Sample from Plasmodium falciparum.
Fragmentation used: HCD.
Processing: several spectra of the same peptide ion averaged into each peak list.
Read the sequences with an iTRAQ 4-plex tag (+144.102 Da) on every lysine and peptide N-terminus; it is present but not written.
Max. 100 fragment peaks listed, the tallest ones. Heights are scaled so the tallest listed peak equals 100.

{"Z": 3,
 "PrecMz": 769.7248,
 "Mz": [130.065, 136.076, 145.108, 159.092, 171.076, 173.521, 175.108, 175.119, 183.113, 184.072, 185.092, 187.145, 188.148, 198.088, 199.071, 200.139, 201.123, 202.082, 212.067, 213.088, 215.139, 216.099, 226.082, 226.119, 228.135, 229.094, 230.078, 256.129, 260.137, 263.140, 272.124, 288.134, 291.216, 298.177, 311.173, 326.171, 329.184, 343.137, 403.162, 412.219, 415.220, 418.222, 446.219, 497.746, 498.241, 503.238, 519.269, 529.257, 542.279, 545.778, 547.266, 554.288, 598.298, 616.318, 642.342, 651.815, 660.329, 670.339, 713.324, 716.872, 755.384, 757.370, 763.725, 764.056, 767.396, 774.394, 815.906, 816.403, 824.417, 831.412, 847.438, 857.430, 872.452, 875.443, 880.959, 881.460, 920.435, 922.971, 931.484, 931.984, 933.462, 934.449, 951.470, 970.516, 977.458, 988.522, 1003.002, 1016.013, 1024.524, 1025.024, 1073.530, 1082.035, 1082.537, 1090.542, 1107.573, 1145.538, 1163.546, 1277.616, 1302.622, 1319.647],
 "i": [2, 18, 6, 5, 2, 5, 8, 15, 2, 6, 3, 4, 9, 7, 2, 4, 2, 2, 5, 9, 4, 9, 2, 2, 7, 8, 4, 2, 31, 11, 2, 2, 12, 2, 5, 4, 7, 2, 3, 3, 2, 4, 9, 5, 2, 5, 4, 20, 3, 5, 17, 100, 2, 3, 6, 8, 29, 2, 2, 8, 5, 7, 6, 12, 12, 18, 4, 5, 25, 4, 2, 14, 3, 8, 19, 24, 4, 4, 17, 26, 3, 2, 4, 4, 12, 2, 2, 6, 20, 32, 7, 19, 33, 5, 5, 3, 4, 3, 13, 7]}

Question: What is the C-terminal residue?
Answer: Residue: arginine (R).

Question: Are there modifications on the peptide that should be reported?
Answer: No, nothing to report.

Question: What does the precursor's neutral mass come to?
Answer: Applying (m/z − 1.00728) × 3 yields 2306.153 Da.

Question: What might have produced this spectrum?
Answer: DWTLNTIPDIGYSQNNRR - confident

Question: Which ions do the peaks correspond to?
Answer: imm. Y (136.076), intact tag (145.108), imm. W (159.092), y1 (175.119), int. PD-28 (185.092), int. TL-28 (187.145), int. NT-18 (198.088), int. LN-28 (200.139), int. PD (213.088), int. TL (215.139), int. NT (216.099), int. LN (228.135), int. NN (229.094), b1 (260.137), int. WT (288.134), int. TLN-18 (311.173), int. IPD (326.171), int. TLN (329.184), a2 (418.222), b2 (446.219), y8(2+) (497.746), y8(2+) 13C (498.241), a3 (519.269), b3-18 (529.257), y4-17 (542.279), y9-17(2+) (545.778), b3 (547.266), y9(2+) (554.288), b4-18 (642.342), y11-17(2+) (651.815), y5-17 (670.339), y12(2+) (716.872), b5-17 (757.370), precursor-18(3+) (763.725), precursor-17(3+) (764.056), y13(2+) (767.396), b5 (774.394), y14-17(2+) (815.906), y14-17(2+) 13C (816.403), y14(2+) (824.417), a6 (847.438), b6-18 (857.430), y15-17(2+) (872.452), b6 (875.443), y15(2+) (880.959), y15(2+) 13C (881.460), y7-17 (920.435), y16-17(2+) (922.971), y16(2+) (931.484), y16(2+) 13C (931.984), b7-18 (970.516), y8-17 (977.458), b7 (988.522), y17-17(2+) (1016.013), y17(2+) (1024.524), y17(2+) 13C (1025.024), y9-17 (1090.542), y9 (1107.573), y11-17 (1302.622), y11 (1319.647)

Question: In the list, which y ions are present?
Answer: y1, y8, y9, y11, y12, y13, y14, y15, y16 and y17.